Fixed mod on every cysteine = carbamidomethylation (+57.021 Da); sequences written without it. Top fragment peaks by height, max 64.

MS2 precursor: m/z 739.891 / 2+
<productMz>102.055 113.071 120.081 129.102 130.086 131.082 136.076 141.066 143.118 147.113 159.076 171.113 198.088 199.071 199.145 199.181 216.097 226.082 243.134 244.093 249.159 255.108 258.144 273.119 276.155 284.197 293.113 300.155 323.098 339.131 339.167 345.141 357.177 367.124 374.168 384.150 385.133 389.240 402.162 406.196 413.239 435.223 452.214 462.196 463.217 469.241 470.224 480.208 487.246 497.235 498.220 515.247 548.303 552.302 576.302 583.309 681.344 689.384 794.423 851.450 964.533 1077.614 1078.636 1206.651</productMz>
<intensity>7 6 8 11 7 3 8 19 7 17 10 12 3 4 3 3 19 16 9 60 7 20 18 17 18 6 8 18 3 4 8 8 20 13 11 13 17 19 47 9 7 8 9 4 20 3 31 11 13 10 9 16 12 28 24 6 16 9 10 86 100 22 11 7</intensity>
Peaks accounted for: y1 +K (147.113), y2 +E (276.155), y3 +I (389.240), y4 +Y (552.302), y5 +E (681.344), y6 +L (794.423), y7 +G (851.450), y8 +I (964.533), y9 +I (1077.614), y10 +E (1206.651), b2 +GT (159.076), b3 +N (273.119), b4 +E (402.162), b5 +I (515.247), y1-H2O (129.102), y1-NH3 (130.086), y2-H2O (258.144), b2-H2O (141.066), b3-H2O (255.108), b4-H2O (384.150), b4-NH3 (385.133), b5-H2O (497.235), b5-NH3 (498.220), a2 (131.082), a4 (374.168), a5 (487.246), internal IG-CO (143.118), internal IG (171.113), internal TN-H2O (198.088), internal TN (216.097), internal NE-H2O (226.082), internal EI (243.134), internal NE (244.093), internal IIG (284.197), internal EY (293.113), internal GLE (300.155), internal NEI-H2O (339.167), internal TNE (345.141), internal NEI (357.177), internal LEY (406.196), internal EIIG (413.239), internal GLEY (463.217), Imm-E (102.055), Imm-Y (136.076)
Possible sequences:
1. GTNEIIGLEYIEK - 99%
Molecular formula: C66H107N15O23
Backbone bonds with an ion: 11 of 12
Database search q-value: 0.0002
Measured neutral mass: 1477.767 Da
Residues whose order the peaks leave open: G1-T2

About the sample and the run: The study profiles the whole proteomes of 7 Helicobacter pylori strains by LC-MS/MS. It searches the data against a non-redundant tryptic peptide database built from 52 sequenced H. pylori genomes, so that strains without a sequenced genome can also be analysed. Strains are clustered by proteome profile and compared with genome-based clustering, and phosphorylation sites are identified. Sample conditions: organism: Helicobacter pylori. Cleaved with trypsin.